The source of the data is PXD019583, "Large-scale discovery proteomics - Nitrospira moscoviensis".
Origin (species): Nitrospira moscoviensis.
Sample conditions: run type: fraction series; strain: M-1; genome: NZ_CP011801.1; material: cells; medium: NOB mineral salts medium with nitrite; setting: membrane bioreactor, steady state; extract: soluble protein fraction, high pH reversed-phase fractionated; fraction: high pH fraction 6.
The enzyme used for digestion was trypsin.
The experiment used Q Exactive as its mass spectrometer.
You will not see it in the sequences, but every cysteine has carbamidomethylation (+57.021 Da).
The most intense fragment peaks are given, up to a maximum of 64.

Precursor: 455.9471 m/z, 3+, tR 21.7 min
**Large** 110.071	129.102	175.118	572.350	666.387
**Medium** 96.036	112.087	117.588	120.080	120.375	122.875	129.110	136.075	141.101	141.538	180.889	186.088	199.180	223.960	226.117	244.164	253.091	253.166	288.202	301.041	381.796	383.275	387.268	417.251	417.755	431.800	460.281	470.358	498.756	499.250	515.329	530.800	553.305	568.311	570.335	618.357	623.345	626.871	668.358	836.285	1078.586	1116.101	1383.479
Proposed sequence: LIRPADKGQVLR (prob. 99%)
Intensity explained: 40%; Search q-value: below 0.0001; Taxon: Nitrospira moscoviensis; Measured neutral mass: 1364.819 Da; Residues the ladder does not order: P4-D6
Assigned peaks: 112.087 imm(R-NH3); 175.118 y1; 199.180 a2; 288.202 y2; 383.275 b3; 387.268 y3; 417.251 b8-H2O 2+; 417.755 b8-H2O 2+ isotope; 515.329 y4; 570.335 y10 2+; 572.350 y5; 618.357 y11-NH3 2+; 626.871 y11 2+; 666.387 b6